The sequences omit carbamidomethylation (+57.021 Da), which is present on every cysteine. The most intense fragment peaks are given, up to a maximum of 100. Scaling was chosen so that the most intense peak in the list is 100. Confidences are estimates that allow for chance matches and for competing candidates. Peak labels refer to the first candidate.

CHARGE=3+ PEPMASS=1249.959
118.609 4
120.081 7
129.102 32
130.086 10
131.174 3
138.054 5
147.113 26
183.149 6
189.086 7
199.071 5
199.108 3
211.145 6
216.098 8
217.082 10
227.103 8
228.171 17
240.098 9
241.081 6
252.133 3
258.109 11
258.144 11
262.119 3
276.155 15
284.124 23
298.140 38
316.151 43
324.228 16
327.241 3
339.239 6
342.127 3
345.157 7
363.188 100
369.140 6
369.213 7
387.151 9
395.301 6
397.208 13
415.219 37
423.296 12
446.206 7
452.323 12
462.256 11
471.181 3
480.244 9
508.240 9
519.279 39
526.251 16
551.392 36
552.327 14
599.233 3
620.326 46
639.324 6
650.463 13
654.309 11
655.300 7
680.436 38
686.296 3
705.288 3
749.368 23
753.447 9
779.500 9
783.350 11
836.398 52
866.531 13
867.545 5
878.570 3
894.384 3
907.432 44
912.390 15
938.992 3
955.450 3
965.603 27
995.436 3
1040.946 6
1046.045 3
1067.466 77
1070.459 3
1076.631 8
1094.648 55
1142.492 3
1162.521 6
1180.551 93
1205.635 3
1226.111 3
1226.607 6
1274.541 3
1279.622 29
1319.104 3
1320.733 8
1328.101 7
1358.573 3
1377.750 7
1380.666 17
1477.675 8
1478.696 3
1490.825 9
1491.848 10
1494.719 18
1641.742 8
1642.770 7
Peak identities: 147.113 [y1] | 276.155 [y2] | 363.188 [y3] | 462.256 [y4] | 519.279 [y5] | 620.326 [y6] | 749.368 [y7] | 836.398 [y8] | 907.432 [y9] | 1067.466 [y10] | 1180.551 [y11] | 1279.622 [y12] | 1380.666 [y13] | 1494.719 [y14] | 217.082 [b2] | 316.151 [b3] | 415.219 [b4] | 753.447 [b7] | 866.531 [b8] | 965.603 [b9] | 1094.648 [b10] | 1320.733 [b12] | 1377.750 [b13] | 1490.825 [b14] | 938.992 [b17^2] | 129.102 [y1-H2O] | 130.086 [y1-NH3] | 258.144 [y2-H2O] | 1477.675 [y14-NH3] | 1319.104 [y24-NH3^2] | 199.071 [b2-H2O] | 298.140 [b3-H2O] | 397.208 [b4-H2O] | 1076.631 [b10-H2O] | 1226.111 [b22-H2O^2] | 1226.607 [b22-NH3^2] | 189.086 [a2] | 183.149 [PL-CO internal] | 199.108 [EP-CO internal] | 211.145 [PL internal] | 216.098 [NT internal] | 227.103 [EP internal] | 228.171 [VK internal] | 240.098 [EQ-H2O internal] | 258.109 [EQ internal] | 262.119 [FN internal] | 284.124 [PEG internal] | 324.228 [PLL internal] | 327.241 [VVK internal] | 339.239 [KPL internal] | 345.157 [LCA internal] | 369.140 [EQE-H2O internal] | 387.151 [EQE internal] | 423.296 [PLLV internal] | 452.323 [KPLL internal] | 526.251 [PEGIE internal] | 654.309 [PEGIEQ internal] | 120.081 [imm. F]
Proposed peptide: DTVVKPLLVEPEGIEQEETFNTVLCASETGVSEK
Certainty: 0.99
PTMs: only the fixed ones | Share of listed intensity explained: 79% | Backbone bonds with an ion: 25 of 33 | Protein match: Pregnancy zone protein-like (PZP, A0ABI7YCX2) | Location: 904-937 | Taxon: Felis catus | Residues the ladder does not order: D1-T2, K5-L7, P11-E12, E15-E17, E18-F20

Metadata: Sample: Felis catus. AA amyloid fibrils were extracted post-mortem from the kidney of a domestic short hair cat that died of renal failure in a shelter with high AA amyloidosis prevalence. The fibril extract was analysed by cryo-EM for structure and by LC-MS/MS to identify the fibril protein (serum amyloid A). There is a single proteomics run and no comparison groups. Conditions of this sample: strain: domestic short hair; material: kidney; health: AA amyloidosis with renal failure; setting: animal shelter. Cleavage enzyme: trypsin. How were the spectra acquired? On Q Exactive, using HCD.